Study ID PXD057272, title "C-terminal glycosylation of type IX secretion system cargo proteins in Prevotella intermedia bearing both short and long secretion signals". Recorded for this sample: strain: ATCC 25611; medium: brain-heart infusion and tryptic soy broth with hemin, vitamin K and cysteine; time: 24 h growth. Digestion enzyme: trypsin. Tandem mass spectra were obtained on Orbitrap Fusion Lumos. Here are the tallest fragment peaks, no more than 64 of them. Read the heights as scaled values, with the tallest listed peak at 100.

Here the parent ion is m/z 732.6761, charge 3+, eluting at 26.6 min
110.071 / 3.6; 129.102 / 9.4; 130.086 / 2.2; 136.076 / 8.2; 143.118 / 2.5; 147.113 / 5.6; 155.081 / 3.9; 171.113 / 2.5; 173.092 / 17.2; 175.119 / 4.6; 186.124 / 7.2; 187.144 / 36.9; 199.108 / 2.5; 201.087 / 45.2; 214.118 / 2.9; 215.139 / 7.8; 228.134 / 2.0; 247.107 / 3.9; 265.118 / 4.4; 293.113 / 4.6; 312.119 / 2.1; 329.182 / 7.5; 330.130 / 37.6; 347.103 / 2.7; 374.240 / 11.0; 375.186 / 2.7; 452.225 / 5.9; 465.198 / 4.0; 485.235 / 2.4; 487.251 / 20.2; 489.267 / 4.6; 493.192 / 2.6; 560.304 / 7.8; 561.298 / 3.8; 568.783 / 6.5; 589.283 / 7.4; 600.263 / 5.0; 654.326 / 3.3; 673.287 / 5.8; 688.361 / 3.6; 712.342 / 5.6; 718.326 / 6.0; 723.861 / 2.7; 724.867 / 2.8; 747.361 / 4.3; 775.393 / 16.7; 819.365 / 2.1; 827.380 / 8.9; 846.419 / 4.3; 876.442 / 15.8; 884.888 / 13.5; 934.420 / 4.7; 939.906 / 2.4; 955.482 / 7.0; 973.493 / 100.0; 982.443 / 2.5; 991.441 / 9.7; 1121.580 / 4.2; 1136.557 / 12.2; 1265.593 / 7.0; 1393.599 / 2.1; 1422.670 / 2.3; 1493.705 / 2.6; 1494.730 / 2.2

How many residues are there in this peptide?
19 residues long.

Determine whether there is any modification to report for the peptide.
Yes. On the peptide: carbamidomethylation on C6.

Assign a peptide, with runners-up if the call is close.
TINVDC[Carbamidomethyl]ADADFKKEHGYGR - 99%

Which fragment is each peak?
H immonium 110.07; Y immonium 136.08; y1 175.12; a2 187.14; b2 215.14; b3 329.18; internal DC[Carbamidomethyl]A 347.10; y4 452.23; y9^2 561.30; y5 589.28; y11^2 654.33; y6 718.33; y13^2 747.36; y14^2 827.38; y7 846.42; y15^2 884.89; y16^2 934.42; y17-18^2 982.44; y17^2 991.44; y9 1121.58; y12 1422.67; y13 1493.71
Probable second peptide in the scan: AEEYPTSQADGGLK [z=2] - y1 147.11; b2 201.09; b3 330.13; y4 374.24; y5 489.27; b4 493.19; y6 560.30; y7 688.36; y8 775.39; y9 876.44; y10 973.49; y11 1136.56; y12 1265.59